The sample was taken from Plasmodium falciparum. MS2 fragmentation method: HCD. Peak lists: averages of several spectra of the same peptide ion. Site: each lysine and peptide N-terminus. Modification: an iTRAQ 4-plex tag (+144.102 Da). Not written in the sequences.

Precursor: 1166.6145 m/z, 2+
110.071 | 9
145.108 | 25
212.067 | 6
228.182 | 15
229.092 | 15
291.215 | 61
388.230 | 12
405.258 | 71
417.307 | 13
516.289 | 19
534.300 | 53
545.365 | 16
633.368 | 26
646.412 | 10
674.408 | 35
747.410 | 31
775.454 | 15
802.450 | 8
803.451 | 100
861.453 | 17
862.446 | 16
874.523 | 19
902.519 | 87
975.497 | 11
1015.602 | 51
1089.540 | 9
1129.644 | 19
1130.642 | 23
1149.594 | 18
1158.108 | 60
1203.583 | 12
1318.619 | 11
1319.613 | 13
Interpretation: KQEEVINNNNNNVENK
Conf.: high
Runners-up: none found
Order not fixed by the main ion series: none
Fragment matches: 145.108 tag ion | 229.092 internal-NN | 291.215 y1 | 388.230 y2-NH3 | 405.258 y2 | 417.307 b1 | 516.289 y3-H2O | 534.300 y3 | 545.365 b2 | 633.368 y4 | 646.412 a3 | 674.408 b3 | 747.410 y5 | 775.454 a4 | 803.451 b4 | 861.453 y6 | 862.446 y6 isotope | 874.523 a5 | 902.519 b5 | 975.497 y7 | 1015.602 b6 | 1089.540 y8 | 1129.644 b7 | 1130.642 b7 isotope | 1158.108 precursor-NH3^2 | 1203.583 y9